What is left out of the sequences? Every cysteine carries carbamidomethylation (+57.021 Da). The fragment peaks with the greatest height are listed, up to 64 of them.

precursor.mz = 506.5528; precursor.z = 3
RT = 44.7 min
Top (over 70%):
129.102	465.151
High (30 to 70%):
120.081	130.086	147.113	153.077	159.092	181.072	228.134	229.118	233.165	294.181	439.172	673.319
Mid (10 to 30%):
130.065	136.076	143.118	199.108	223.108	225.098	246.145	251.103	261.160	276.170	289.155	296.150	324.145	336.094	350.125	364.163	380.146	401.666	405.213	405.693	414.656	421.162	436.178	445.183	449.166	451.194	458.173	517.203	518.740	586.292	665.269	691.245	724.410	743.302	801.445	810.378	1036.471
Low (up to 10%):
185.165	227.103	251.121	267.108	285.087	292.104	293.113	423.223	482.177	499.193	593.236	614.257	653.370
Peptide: [Carbamyl]-HWDPEHSYEFK (firm)
Mods: carbamylation on the N-terminus
Formula: C70H88N18O21
Calculated mass: 1516.6371 Da
Precursor mass error: -0.4 ppm
Matched intensity: 47%
Protein: 1,4-alpha-glucan-branching enzyme (GBE1, Q04446)
Position in protein: 177-187
Taxon: Homo sapiens
Order taken from the database: W2-D3, P4-E5
Fragment ions:
147.113  y1
294.181  y2
423.223  y3
586.292  y4
673.319  y5
810.378  y6
405.693  y6^2+
1036.471  y8
518.740  y8^2+
181.072  b1
482.177  b3
129.102  y1-H2O
130.086  y1-NH3
276.170  y2-H2O
405.213  y3-H2O
153.077  a1
364.163  internal-PEH
380.146  internal-SYE
451.194  internal-PEHS
517.203  internal-EHSY
614.257  internal-PEHSY
743.302  internal-PEHSYE
120.081  F immonium
136.076  Y immonium
159.092  W immonium

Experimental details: Sample origin: Homo sapiens. Conditions of this sample: clinical group: histologically normal; time: adult; material: monocytes; extract: basic reversed-phase peptide fractionation; method: basic reversed-phase fractionation, LTQ Orbitrap Elite; fraction: 22. Fragmentation: HCD.